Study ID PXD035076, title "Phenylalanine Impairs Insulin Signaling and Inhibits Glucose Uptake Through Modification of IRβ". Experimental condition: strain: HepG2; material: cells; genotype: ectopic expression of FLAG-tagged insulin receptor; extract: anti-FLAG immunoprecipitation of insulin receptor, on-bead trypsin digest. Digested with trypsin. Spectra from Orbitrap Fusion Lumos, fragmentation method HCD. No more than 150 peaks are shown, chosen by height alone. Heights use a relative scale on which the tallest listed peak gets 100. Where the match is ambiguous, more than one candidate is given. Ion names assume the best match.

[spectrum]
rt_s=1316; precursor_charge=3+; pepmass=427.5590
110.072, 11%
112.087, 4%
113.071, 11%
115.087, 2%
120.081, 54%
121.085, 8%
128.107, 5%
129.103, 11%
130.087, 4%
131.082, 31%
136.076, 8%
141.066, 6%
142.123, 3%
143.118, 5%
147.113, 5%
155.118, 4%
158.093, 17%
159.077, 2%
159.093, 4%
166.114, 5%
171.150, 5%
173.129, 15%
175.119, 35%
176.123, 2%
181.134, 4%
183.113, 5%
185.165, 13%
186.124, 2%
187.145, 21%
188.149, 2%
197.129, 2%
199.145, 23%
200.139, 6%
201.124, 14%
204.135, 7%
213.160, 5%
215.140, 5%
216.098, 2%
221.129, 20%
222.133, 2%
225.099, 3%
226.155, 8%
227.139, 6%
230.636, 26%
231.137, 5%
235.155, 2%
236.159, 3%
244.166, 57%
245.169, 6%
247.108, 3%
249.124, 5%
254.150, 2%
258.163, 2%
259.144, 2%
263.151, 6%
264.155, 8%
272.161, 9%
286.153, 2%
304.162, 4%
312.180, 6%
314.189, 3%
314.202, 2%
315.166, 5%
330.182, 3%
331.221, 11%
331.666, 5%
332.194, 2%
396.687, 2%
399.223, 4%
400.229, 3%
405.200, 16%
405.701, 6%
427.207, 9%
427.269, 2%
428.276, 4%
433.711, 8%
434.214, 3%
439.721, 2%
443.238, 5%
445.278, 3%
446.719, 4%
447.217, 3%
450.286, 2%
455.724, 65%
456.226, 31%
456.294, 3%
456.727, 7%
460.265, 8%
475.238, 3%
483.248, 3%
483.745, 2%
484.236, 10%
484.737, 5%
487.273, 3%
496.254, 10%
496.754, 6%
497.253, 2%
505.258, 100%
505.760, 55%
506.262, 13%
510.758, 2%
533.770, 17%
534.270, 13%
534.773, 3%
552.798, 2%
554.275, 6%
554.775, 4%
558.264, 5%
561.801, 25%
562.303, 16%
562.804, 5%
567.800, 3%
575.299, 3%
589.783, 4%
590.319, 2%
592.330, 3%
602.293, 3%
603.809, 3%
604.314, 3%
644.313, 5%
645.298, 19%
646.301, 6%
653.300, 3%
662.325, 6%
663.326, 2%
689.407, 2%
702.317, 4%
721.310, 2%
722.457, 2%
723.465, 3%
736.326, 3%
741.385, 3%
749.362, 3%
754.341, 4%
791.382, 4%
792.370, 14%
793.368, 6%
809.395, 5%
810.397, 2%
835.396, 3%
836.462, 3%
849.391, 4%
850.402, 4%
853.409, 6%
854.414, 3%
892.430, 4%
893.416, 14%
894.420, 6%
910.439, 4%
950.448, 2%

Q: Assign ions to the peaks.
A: 505.258 -> y8^2, 455.724 -> y7^2, 244.166 -> a2, 505.760 -> y8^2 M+1, 120.081 -> Imm-F, 175.119 -> y1, 131.082 -> a1, 456.226 -> y7^2 M+1, 230.636 -> y3^2, 561.801 -> y9^2, 221.129 -> TF-CO internal, 645.298 -> y5-NH3, 158.093 -> y1-NH3, 562.303 -> y9^2 M+1, 405.200 -> y6^2, 173.129 -> VT-CO internal, 792.370 -> y6-NH3, 893.416 -> y7-NH3, 201.124 -> VT internal, 185.165 -> LV-CO internal, 506.262 -> y8^2 M+2, 331.221 -> y2, 496.254 -> y8-H2O^2, 272.161 -> b2, 460.265 -> y3, 121.085 -> Imm-F M+1, 456.727 -> y7^2 M+2, 245.169 -> a2 M+1, 793.368 -> y6-NH3 M+1, 405.701 -> y6^2 M+1, 662.325 -> y5, 646.301 -> y5-NH3 M+1, 894.420 -> y7-NH3 M+1, 496.754 -> y8-H2O^2 M+1, 213.160 -> LV internal, 644.313 -> y5-H2O, 249.124 -> TF internal, 231.137 -> y3^2 M+1, 183.113 -> VT-H2O internal, 443.238 -> y3-NH3, 166.114 -> y2^2, 809.395 -> y6, 558.264 -> y4-NH3, 562.804 -> y9^2 M+2, 331.666 -> y5^2, 910.439 -> y7, 892.430 -> y7-H2O, 791.382 -> y6-H2O, 112.087 -> Imm-R-NH3, 446.719 -> y7-H2O^2, 447.217 -> y7-H2O^2 M+1, 254.150 -> b2-H2O, 222.133 -> TF-CO internal M+1, 552.798 -> y9-H2O^2, 950.448 -> b8, 159.077 -> b1, 396.687 -> y6-NH3^2, 497.253 -> y8-H2O^2 M+2, 286.153 -> ER internal, 176.123 -> y1 M+1, 810.397 -> y6 M+1, 663.326 -> y5 M+1

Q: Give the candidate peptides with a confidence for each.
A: [Carbamidomethyl]-TLVTFSDERR (90%)

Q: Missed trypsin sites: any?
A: Missed after R9; count 1.

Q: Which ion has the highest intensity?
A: m/z 505.258 is y8^2: the last 8 residues (VTFSDERR), charge 2+.

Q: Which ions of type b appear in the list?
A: b1, b2 and b8.

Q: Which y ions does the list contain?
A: y1, y2, y3, y5, y6, y7, y8 and y9.